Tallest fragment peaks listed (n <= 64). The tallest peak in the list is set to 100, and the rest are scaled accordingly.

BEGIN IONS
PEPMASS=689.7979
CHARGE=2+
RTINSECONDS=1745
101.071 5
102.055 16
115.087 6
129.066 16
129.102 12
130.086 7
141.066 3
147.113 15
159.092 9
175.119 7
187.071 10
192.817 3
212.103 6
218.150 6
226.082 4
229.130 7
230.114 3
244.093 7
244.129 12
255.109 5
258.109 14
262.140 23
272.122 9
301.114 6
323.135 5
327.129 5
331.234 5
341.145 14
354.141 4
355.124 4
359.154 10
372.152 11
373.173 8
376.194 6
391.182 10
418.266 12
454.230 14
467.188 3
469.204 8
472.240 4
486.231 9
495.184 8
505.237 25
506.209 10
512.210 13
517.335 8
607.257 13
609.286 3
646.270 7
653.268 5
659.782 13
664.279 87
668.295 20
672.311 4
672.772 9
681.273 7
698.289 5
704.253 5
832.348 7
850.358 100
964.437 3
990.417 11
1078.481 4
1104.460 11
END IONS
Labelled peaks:
a2 101.071
immonium E 102.055
b2 129.066
y1-H2O 129.102
y1-NH3 130.086
y1 147.113
immonium W 159.092
int. GE 187.071
int. EN-H2O 226.082
a3 230.114
int. EN 244.093
y2-H2O 244.129
b3 258.109
y2 262.140
int. GEN 301.114
b4-H2O 354.141
b4-NH3 355.124
b4 372.152
y3-H2O 373.173
y3 391.182
y4 506.209
b5-NH3 512.210
y5 607.257
y6-H2O 646.270
y6 664.279
b6-NH3 698.289
y7-H2O 832.348
y7 850.358
y8-NH3 990.417
y9-NH3 1104.460
ID: AGENR[+0.9840]WGTDEDK
ID confidence: 99%
Modified residues: citrullination on R5; Monoisotopic mass: 1377.5797 Da; Precursor error: +1.1 ppm; Share of listed intensity explained: 64%; Cleavages seen: 10 of 11; Organism: Homo sapiens

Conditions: The sample under study is from Homo sapiens. Sample conditions: material: saliva; clinical group: healthy; fraction: 4. The proteins had been digested by trypsin. The fragmentation method was HCD.